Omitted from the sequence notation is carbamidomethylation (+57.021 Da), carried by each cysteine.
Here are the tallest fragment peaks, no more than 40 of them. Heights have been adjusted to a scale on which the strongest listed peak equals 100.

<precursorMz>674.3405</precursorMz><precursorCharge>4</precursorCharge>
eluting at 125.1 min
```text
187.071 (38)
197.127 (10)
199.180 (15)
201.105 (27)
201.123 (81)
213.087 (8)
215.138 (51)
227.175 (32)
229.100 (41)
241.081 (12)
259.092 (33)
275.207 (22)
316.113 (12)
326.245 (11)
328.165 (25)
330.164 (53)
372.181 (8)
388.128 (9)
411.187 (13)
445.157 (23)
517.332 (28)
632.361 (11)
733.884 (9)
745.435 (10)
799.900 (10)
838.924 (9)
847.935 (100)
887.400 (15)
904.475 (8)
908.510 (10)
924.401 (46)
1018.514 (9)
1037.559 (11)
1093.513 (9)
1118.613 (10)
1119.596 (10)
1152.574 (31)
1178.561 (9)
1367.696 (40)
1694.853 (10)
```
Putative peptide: SIELGEEEIPMVSKDEYLDELKK
P(correct): 99%
Alternatives: nothing close
Chemical formula: C118H192N26O43S
Theoretical neutral mass: 2693.3357 Da
Matched intensity: 72%
Backbone bonds with an ion: 13 of 22
Protein match: Merozoite surface protein 9, putative (PBANKA_1443300, A0A509B0Y3)
Protein's organism: Plasmodium berghei
Precursor neutral mass: 2693.333 Da
Stretches of unproven order: S1-I2, L4-E8, P10-M11, S13-K14, E20-L21
Marked peaks:
internal GE	187.071
internal PM-28	201.105
b2	201.123
internal PM	229.100
internal EE-18	241.081
internal EE	259.092
y2	275.207
internal GEE	316.113
internal PMV	328.165
b3	330.164
internal GEEE	445.157
y4	517.332
y5	632.361
y12^2+	733.884
y6	745.435
y14-18^2+	838.924
y14^2+	847.935
b8	887.400
y15^2+	904.475
y7	908.510
y8	1037.559
y9	1152.574
y11	1367.696
y14	1694.853

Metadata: enzyme=trypsin. These spectra were measured on Q Exactive Plus.